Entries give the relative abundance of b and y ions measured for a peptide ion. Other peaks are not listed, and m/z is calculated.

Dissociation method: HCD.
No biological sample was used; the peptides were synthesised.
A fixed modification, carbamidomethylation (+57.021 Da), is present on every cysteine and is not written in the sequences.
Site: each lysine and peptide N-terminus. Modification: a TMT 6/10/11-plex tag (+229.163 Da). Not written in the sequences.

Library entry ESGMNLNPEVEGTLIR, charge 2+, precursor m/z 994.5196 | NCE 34
975.477, 999 (b7)
1013.563, 719 (y9)
559.356, 589 (y5)
748.350, 509 (b5)
359.213, 490 (b1)
175.119, 420 (y1)
861.434, 370 (b6)
787.467, 280 (y7)
446.245, 240 (b2)
503.266, 220 (b3)
1127.605, 220 (y10)
634.307, 180 (b4)
1240.690, 170 (y11)
1354.733, 170 (y12)
1201.572, 160 (b9)
1629.827, 160 (y15)
688.399, 140 (y6)
1429.683, 110 (b11)
916.510, 100 (y8)
1542.794, 100 (y14)
288.203, 60 (y2)
1300.641, 60 (b10)
1485.773, 50 (y13)
401.287, 40 (y3)

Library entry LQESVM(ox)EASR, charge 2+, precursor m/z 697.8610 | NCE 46
175.119, 999 (y1)
687.387, 949 (b4)
343.254, 789 (b1)
600.355, 719 (b3)
471.313, 649 (b2)
333.188, 619 (y3)
786.456, 380 (b5)
462.231, 230 (y4)
262.151, 150 (y2)

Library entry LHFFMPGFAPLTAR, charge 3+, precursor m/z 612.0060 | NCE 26
387.729, 999 (b4(2+))
929.520, 969 (y9)
465.264, 949 (y9(2+))
905.490, 569 (b5)
557.341, 420 (y5)
314.194, 390 (b3(2+))
388.227, 380 (y7(2+))
453.249, 360 (b5(2+))
774.450, 310 (b4)
775.446, 240 (y7)
628.378, 230 (y6)
832.468, 230 (y8)
530.784, 190 (y10(2+))
627.382, 190 (b3)
480.313, 150 (b2)
314.692, 130 (y6(2+))
530.286, 110 (b7(2+))
1060.561, 90 (y10)
279.174, 80 (y5(2+))
603.820, 70 (b8(2+))
639.339, 60 (b9(2+))
604.318, 50 (y11(2+))
1207.629, 30 (y11)
240.660, 20 (b2(2+))
343.254, 20 (b1)
347.204, 20 (y3)
460.288, 20 (y4)
501.775, 20 (b6(2+))
1277.670, 20 (b9)
175.119, 10 (y1)
1059.565, 10 (b7)

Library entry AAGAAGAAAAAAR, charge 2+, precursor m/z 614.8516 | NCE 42
175.119, 999 (y1)
628.362, 789 (b6)
699.399, 769 (b7)
301.207, 749 (b1)
928.496, 639 (y12)
770.436, 569 (b8)
857.459, 450 (y11)
500.303, 380 (b4)
841.473, 360 (b9)
372.244, 320 (b2)
429.266, 320 (b3)
571.340, 260 (b5)
729.400, 230 (y9)
912.510, 230 (b10)
658.363, 220 (y8)
800.437, 150 (y10)
388.230, 110 (y4)
459.267, 110 (y5)
983.547, 110 (b11)
246.156, 100 (y2)
317.193, 100 (y3)
530.305, 100 (y6)
601.342, 60 (y7)
301.174, 30 (y7(2+))

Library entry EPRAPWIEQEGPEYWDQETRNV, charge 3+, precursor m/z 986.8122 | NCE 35
746.379, 999 (y6)
604.835, 803 (b8(2+))
359.213, 785 (b1)
733.385, 785 (b10(2+))
668.864, 678 (b9(2+))
874.944, 624 (b13(2+))
489.278, 606 (y4)
761.896, 553 (b11(2+))
861.406, 464 (y7)
1047.485, 410 (y8)
1107.029, 357 (b16(2+))
1300.612, 339 (y21(2+))
306.687, 268 (b3(2+))
1210.549, 268 (y9)
483.772, 232 (b6(2+))
540.314, 232 (b7(2+))
956.476, 232 (b14(2+))
1493.666, 214 (y12)
1208.662, 161 (b8)
1436.644, 161 (y11)
618.321, 125 (y5)
1465.764, 125 (b10)
342.206, 89 (b4(2+))
388.230, 89 (y3)
612.367, 89 (b3)
966.536, 89 (b6)
1079.620, 89 (b7)
683.404, 71 (b4)
1049.515, 71 (b15(2+))
1235.579, 71 (b18(2+))
232.129, 54 (y2)
390.732, 54 (b5(2+))
1336.721, 54 (b9)
1339.591, 54 (y10)
1622.708, 54 (y13)
810.423, 36 (b12(2+))
1171.058, 36 (b17(2+))
1522.785, 36 (b11)
1750.767, 36 (y14)
718.826, 18 (y11(2+))

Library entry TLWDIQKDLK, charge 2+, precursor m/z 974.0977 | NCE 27
489.360, 999 (y2)
601.897, 500 (y6(2+))
729.922, 500 (b8(2+))
745.408, 500 (b4)
1458.836, 500 (b8)

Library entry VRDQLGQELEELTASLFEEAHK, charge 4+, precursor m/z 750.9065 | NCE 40
763.904, 999 (b11(2+))
376.276, 799 (y1)
699.383, 579 (b10(2+))
513.335, 509 (y2)
578.320, 380 (b8(2+))
820.446, 310 (b12(2+))
257.171, 300 (y2(2+))
584.372, 290 (y3)
634.862, 270 (b9(2+))
870.970, 250 (b13(2+))
842.457, 210 (y5)
713.414, 200 (y4)
989.525, 190 (y6)
513.798, 150 (b7(2+))
906.489, 120 (b14(2+))
950.005, 100 (b15(2+))
357.211, 70 (y4(2+))
449.769, 70 (b6(2+))
600.367, 70 (b3)
495.266, 60 (y6(2+))
1397.759, 60 (b10)
292.690, 50 (y3(2+))
681.367, 50 (y10(2+))

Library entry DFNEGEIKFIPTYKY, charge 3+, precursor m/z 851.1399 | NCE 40
900.503, 999 (y5)
345.197, 769 (b1)
696.382, 729 (b8(2+))
769.916, 509 (b9(2+))
921.415, 440 (b6)
539.339, 340 (y2)
702.402, 240 (y3)
826.458, 240 (b10(2+))
606.308, 230 (b3)
735.351, 220 (b4)
492.266, 190 (b2)
1034.499, 180 (b7)
792.373, 130 (b5)
803.450, 130 (y4)
1013.587, 120 (y6)
1160.655, 80 (y7)
816.002, 60 (y9(2+))
1391.757, 50 (b8)
759.460, 40 (y8(2+))
909.034, 40 (y11(2+))
1538.826, 40 (b9)
925.509, 30 (b12(2+))
1104.111, 30 (y14(2+))
450.755, 20 (y5(2+))
1030.577, 20 (y13(2+))
1651.910, 20 (b10)
1517.913, 10 (y8)

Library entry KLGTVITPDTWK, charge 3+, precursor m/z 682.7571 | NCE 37
479.328, 999 (b5(2+))
429.794, 649 (b4(2+))
535.871, 649 (b6(2+))
875.482, 410 (y5)
586.394, 390 (b7(2+))
376.276, 340 (y1)
663.403, 290 (y3)
562.355, 200 (y2)
438.245, 160 (y5(2+))
778.430, 110 (y4)
976.530, 110 (y6)
379.270, 100 (b3(2+))
957.650, 90 (b5)
587.428, 60 (b1)
692.434, 60 (b9(2+))
858.581, 60 (b4)
1070.734, 60 (b6)
294.218, 50 (b1(2+))
350.760, 50 (b2(2+))
488.769, 50 (y6(2+))
1171.781, 50 (b7)
1089.614, 40 (y7)
700.512, 20 (b2)
757.534, 20 (b3)
742.958, 10 (b10(2+))
1188.683, 10 (y8)

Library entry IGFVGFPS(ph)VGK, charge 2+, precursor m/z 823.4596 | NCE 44
547.344, 999 (b3)
400.276, 839 (b2)
343.254, 699 (b1)
703.434, 629 (b5)
433.297, 480 (y2)
376.276, 410 (y1)
646.413, 360 (b4)
850.502, 310 (b6)
532.366, 200 (y3)